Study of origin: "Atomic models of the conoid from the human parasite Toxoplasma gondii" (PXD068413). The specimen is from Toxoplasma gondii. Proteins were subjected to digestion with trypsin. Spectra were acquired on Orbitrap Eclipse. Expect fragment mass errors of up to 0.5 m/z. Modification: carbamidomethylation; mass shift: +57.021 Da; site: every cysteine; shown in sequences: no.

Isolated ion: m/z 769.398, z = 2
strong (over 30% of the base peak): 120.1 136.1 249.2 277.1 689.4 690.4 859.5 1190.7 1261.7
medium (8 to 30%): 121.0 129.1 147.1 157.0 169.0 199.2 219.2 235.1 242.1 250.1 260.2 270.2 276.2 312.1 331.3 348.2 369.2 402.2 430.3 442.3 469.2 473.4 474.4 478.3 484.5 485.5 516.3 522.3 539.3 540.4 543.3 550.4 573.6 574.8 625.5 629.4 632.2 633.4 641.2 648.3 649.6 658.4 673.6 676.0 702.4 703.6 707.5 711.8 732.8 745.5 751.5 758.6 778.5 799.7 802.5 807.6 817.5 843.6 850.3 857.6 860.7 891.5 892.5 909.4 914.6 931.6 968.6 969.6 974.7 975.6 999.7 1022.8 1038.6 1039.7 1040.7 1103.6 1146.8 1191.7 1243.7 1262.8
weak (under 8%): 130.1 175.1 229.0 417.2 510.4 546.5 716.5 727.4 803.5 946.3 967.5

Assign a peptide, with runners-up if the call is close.
1. YLASEDGLPNFAIK	almost certain

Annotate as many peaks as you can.
147.1 (y1); 260.2 (y2); 331.3 (y3); 478.3 (y4); 689.4 (y6); 802.5 (y7); 859.5 (y8); 430.3 (y8(2+)); 974.7 (y9); 1103.6 (y10); 1190.7 (y11); 1261.7 (y12); 277.1 (b2); 348.2 (b3); 946.3 (b9); 129.1 (y1-H2O); 1243.7 (y12-H2O); 417.2 (b4-H2O); 546.5 (b5-H2O); 249.2 (a2); 120.1 (imm(F)); 690.4 (y6 isotope); 803.5 (y7 isotope); 860.7 (y8 isotope); 1191.7 (y11 isotope); 1262.8 (y12 isotope)